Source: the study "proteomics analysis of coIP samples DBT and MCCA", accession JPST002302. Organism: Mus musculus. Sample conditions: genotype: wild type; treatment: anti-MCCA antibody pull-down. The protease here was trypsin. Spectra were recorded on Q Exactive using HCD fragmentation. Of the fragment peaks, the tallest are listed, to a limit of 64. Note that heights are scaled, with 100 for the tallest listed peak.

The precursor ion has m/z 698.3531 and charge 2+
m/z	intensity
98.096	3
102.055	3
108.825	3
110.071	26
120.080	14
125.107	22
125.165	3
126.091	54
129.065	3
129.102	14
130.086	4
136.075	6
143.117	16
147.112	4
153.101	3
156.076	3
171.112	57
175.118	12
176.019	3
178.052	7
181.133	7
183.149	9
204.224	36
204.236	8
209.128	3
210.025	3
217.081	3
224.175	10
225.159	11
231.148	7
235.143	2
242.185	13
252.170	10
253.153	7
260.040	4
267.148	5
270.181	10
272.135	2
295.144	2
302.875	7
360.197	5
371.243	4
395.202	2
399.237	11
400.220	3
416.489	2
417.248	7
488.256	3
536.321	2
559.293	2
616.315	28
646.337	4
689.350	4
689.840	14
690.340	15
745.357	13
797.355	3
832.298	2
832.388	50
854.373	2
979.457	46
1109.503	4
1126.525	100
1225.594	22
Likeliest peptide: [+42.0106]-KVFFSEGAQANR - 95%
Mods: acetylation on the N-terminus
Molecular formula: C62H94N18O19
Explained intensity: 63%
Source protein: Methylcrotonoyl-CoA carboxylase subunit alpha, mitochondrial (Mccc1, Q99MR8)
Organism: Mus musculus
Order not fixed by the main ion series: A10-N11
Fragment annotation: {"imm. E": 102.06, "imm. F": 120.08, "int. GA": 129.07, "a1": 143.12, "b1": 171.11, "y1": 175.12, "int. SE": 217.08, "a2": 242.19, "b2-H2O": 252.17, "b2-NH3": 253.15, "int. FF-CO": 267.15, "b2": 270.18, "y2-NH3": 272.14, "int. FF": 295.14, "y3": 360.20, "b3-H2O": 399.24, "b3-NH3": 400.22, "b3": 417.25, "y4": 488.26, "y5": 559.29, "y6": 616.32, "precursor-H2O++": 689.35, "precursor-NH3++": 689.84, "precursor-NH3++ isotope": 690.34, "y7": 745.36, "y8": 832.39, "y9": 979.46, "y10-NH3": 1109.50, "y10": 1126.53, "y11": 1225.59}